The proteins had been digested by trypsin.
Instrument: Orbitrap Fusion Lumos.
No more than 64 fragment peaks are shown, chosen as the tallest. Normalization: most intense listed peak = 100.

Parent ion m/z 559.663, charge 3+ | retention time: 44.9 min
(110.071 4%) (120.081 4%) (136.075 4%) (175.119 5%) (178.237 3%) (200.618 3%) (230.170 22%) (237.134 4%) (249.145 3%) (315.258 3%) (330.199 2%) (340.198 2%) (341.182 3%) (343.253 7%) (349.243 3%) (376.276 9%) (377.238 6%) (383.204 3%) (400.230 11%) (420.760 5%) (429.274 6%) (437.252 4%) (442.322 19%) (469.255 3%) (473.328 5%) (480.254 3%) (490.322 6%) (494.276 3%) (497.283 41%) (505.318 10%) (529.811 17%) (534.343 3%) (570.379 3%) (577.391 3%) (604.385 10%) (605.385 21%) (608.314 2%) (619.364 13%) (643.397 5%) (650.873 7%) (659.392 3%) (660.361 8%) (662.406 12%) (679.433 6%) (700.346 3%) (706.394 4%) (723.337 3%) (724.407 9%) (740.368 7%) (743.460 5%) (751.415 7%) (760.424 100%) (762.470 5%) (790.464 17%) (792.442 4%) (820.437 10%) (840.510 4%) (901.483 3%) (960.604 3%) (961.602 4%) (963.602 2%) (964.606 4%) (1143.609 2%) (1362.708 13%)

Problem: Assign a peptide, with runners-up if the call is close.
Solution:
- [TMT6plex]-FLESNPRVEK[TMT6plex] | 99%

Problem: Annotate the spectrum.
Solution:
y1: 376.276
y2: 505.318
y3: 604.385
y5^2: 429.274
y7^2: 529.811
y9^2: 650.873
b1: 377.238
b2: 490.322
b3: 619.364
b4: 706.394
b5: 820.437
y4-NH3: 743.460
y5-NH3: 840.510
y5-NH3^2: 420.760
a1: 349.243
a5: 792.442
imm(F): 120.081
whole tag: 230.170

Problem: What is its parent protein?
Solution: Cystathionine gamma-lyase (CTH, A0ABI7Y2U1), residues 279 to 288.

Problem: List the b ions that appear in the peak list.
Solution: b1, b2, b3, b4 and b5.